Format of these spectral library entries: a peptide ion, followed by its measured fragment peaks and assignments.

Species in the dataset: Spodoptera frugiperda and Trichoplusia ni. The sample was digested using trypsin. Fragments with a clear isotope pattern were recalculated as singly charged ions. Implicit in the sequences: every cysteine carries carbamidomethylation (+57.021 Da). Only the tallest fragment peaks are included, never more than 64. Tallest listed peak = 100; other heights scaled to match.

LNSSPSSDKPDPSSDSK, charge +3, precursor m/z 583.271
    110.072 6
    129.066 4
    129.102 56 "y1-H2O+"
    130.086 9 "y1-NH3+"
    141.102 6
    147.076 6 "SS-CO internal"
    147.113 16 "y1+"
    157.061 7 "SS-H2O internal"
    157.097 12 "SP-CO internal"
    167.081 5 "SP-H2O internal"
    175.071 4 "SS internal"
    183.113 33
    185.092 17 "SP internal"
    200.139 10 "a2+"
    202.082 14 "NS internal"
    211.108 27 "b2-NH3+"
    213.087 4 "PD internal"
    216.134 9 "y2-H2O+"
    226.119 9
    228.134 43 "b2+"
    234.145 56 "y2+"
    244.129 7 "DK internal"
    254.114 14 "SSP-H2O internal"
    271.104 5
    272.125 7 "SSP internal"
    297.156 8 "b3-H2O+"
    298.137 5 "b3-NH3+"
    313.151 5
    315.166 8 "b3+"
    331.161 6 "y3-H2O+"
    339.166 9
    349.178 5
    357.176 9
    367.161 5
    369.140 7
    387.151 41 "PSSD internal"
    436.204 8 "y4+"
    474.183 7 "PSSDS internal"
    515.247 23 "PSSDK internal"
    523.235 5 "y5+"
    599.229 6 "PDPSSD internal"
    602.278 13 "y6-H2O+"
    620.288 100 "y6+"
    630.271 6
    727.326 30
    735.317 5 "y7+"
    814.357 13 "y8-H2O+"
    832.367 52 "y8+"
    901.388 8
    960.463 13 "y9+"
    998.421 5
    1016.424 8
    1075.492 4 "y10+"
    1113.472 16
    1162.520 13 "y11+"
    1200.500 6
    1249.554 23 "y12+"
    1328.593 10 "y13-H2O+"
    1346.607 75 "y13+"
    1415.630 4 "y14-H2O+"
    1433.634 15 "y14+"
    1520.670 14 "y15+"
    1617.689 5 "y16-NH3+"
    1634.714 6 "y16+"
Posterior probability: 99%